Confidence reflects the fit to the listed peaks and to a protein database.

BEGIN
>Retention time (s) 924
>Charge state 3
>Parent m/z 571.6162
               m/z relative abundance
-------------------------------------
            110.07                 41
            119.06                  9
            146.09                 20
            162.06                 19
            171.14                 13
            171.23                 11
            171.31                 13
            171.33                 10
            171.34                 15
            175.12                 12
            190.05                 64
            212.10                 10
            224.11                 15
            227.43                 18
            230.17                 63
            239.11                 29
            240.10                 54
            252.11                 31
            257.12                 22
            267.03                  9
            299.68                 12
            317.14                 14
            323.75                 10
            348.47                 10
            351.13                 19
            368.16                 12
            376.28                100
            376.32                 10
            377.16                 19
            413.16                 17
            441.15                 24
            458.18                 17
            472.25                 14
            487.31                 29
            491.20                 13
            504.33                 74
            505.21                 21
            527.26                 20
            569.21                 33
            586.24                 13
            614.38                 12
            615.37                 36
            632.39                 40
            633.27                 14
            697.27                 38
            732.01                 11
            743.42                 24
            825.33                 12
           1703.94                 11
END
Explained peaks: y1 +K[TMT6plex] 376.28, y2 +Q 504.33, y3 +Q 632.39, b1 +[Acetyl]-M[Oxidation] 190.05, b3 +NH 441.15, b4 +Q 569.21, b5 +Q 697.27, b6 +Q 825.33, y2-NH3 487.31, y3-H2O 614.38, y3-NH3 615.37, y4-NH3 743.42, b2-CH4SO 240.10, b3-CH4SO 377.16, b4-CH4SO 505.21, b5-CH4SO 633.27, a1 162.06, internal NH-CO 224.11, internal NH 252.11, internal QQ 257.12, imm H 110.07, intact tag 230.17
Candidate sequences: {"[Acetyl]-M[Oxidation]NHQQQQQQQK[TMT6plex]": "99%"}
Chemical formula: C66[13C]4H114N23[15N]O24S; Theoretical neutral mass: 1711.8263 Da; Precursor error: +0.3 ppm; Intensity explained: 68%; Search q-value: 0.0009; Protein match: Ubiquitin carboxyl-terminal hydrolase 7 (USP7, Q93009); Taxon: Homo sapiens; Neutral mass: 1711.827 Da

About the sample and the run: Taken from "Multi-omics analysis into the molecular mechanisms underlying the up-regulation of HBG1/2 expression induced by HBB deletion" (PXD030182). Sample organism: Homo sapiens. Conditions of this sample: strain: HUDEP2; material: cells; mixed conditions: wild type and HBB knockout. Proteins were digested with trypsin. Which instrument and fragmentation? LTQ Orbitrap and HCD.